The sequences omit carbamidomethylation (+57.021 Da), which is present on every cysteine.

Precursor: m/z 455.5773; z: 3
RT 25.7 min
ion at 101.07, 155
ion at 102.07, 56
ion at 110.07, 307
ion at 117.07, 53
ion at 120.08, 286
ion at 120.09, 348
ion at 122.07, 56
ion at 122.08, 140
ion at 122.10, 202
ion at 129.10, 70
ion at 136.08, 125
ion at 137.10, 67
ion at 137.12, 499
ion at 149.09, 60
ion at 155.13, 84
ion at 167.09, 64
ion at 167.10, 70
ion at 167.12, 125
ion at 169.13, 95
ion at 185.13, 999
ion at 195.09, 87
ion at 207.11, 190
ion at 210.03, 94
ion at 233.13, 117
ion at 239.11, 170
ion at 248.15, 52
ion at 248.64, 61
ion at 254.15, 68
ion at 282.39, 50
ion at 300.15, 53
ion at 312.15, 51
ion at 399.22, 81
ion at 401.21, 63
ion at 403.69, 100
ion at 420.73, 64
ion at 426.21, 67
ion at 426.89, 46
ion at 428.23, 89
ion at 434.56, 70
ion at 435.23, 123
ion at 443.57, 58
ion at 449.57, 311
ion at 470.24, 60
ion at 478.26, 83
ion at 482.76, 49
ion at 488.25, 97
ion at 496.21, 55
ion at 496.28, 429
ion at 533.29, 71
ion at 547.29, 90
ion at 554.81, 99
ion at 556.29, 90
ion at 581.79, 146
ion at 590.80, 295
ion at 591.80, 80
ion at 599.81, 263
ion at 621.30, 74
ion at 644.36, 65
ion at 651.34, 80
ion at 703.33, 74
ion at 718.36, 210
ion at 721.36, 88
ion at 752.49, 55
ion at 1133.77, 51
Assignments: 185.13: y1, 300.15: y2, 399.22: y3, 496.28: y4, 248.64: y4++, 482.76: y8++, 556.29: y9++, 599.81: y10++, 254.15: b2, 401.21: b3, 488.25: b4, 703.33: b6, 435.23: b7++, 533.29: b9++, 590.80: b10++, 167.12: y1-H2O, 478.26: y4-H2O, 547.29: y9-H2O++, 470.24: b4-H2O, 581.79: b10-H2O++, 449.57: prec-H2O+++, 312.15: internal PVD, 101.07: Q immonium, 120.08: F immonium
Best match: R[Label:13C(6)15N(4)]SFSSQR[Label:13C(6)15N(4)]PVDR[Label:13C(6)15N(4)], 99%
Modified residues: a heavy SILAC label on R1, a heavy SILAC label on R7 and a heavy SILAC label on R11
Formula: C37[13C]18H91N9[15N]12O18
Calculated monoisotopic mass: 1363.7099 Da
Bonds covered: 9 of 10
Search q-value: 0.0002
Source protein: Protein PRRC2C (PRRC2C, Q9Y520)
Protein positions: 1541-1551
Observed mass: 1363.710 Da
Order not fixed by the main ion series: S5-Q6

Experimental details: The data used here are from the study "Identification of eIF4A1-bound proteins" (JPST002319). Species sampled: Homo sapiens. Sample conditions: strain: HEK293; material: cells; extract: streptavidin pulldown; silac mix: light naive cells vs heavy SBP-tagged eIF4A1-expressing cells. enzyme=trypsin. The measurements were made on Q Exactive.